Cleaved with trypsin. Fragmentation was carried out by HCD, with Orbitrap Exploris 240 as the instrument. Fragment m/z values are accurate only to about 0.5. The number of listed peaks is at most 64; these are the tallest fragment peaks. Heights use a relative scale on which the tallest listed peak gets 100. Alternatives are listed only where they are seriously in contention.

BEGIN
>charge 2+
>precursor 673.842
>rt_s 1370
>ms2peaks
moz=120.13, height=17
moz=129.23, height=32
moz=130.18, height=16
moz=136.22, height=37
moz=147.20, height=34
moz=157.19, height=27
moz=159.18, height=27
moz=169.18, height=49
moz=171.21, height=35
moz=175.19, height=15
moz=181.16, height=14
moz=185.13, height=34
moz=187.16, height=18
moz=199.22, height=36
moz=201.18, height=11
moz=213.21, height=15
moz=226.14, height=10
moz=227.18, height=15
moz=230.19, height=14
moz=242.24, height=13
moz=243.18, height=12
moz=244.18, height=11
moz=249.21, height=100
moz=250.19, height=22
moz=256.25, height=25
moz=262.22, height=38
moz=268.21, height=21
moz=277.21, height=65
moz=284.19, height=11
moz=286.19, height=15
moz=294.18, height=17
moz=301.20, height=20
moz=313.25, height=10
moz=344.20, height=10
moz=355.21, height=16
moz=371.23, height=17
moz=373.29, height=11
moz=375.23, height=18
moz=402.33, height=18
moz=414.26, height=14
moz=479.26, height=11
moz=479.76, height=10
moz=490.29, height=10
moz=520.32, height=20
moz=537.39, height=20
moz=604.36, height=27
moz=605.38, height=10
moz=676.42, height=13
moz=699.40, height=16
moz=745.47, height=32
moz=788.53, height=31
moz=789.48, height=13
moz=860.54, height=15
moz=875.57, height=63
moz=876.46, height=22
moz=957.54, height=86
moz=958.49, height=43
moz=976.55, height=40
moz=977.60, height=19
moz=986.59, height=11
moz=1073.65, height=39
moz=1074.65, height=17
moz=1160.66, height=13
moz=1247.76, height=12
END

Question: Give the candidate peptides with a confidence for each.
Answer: VSSPTSLANDIDK
Confidence: 0.99

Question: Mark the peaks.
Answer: y8 875.57; b2-H2O 169.18; y9 976.55; y10 1073.65; y2 262.22; y1 147.20; y1-H2O 129.23; y7 788.53; a2 159.18; y5 604.36; b3-H2O 256.25; y8 M+1 876.46; y10^2+ 537.39; y9 M+1 977.60; y3 375.23; b2 187.16; y10 M+1 1074.65; b4 371.23; y11 1160.66; y7 M+1 789.48; y12 1247.76; y4 490.29; y5 M+1 605.38

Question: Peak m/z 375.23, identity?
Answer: mz=375.23; ion=y3; description=the last 3 residues (IDK), charge 1+

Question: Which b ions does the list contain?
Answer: b2 and b4.

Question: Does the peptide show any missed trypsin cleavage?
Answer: Zero missed sites.

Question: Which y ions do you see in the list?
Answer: y1, y2, y3, y4, y5, y7, y8, y9, y10, y11 and y12.